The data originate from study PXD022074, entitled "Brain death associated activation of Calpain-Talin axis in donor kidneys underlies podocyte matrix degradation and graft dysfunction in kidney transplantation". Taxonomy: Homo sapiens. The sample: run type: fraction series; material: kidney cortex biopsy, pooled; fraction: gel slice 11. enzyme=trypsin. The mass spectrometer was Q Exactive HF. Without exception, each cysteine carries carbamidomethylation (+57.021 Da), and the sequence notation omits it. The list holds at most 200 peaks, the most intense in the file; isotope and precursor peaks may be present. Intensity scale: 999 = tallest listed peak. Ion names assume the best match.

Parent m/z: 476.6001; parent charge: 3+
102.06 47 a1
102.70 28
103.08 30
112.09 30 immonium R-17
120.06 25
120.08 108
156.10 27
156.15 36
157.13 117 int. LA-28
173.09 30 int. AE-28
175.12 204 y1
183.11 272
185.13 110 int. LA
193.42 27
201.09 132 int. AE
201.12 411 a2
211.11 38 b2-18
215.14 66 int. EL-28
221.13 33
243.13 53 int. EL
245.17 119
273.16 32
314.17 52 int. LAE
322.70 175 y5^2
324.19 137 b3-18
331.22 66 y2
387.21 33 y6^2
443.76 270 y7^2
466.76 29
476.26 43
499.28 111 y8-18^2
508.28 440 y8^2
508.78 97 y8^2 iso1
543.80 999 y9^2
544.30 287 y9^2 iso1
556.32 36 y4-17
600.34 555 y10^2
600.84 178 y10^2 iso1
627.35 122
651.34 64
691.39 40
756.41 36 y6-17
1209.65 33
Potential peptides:
1. EVLAELEALERR	99%
Modifications: none; Formula: C61H106N18O21; Monoisotopic mass: 1426.7780 Da; Precursor error: +0.3 ppm; Cleavages seen: 8 of 11; Source protein: Phosphoenolpyruvate carboxykinase [GTP], mitochondrial (PCK2, Q16822); Species: Homo sapiens; Residues the ladder does not order: E1-V2, A8-E10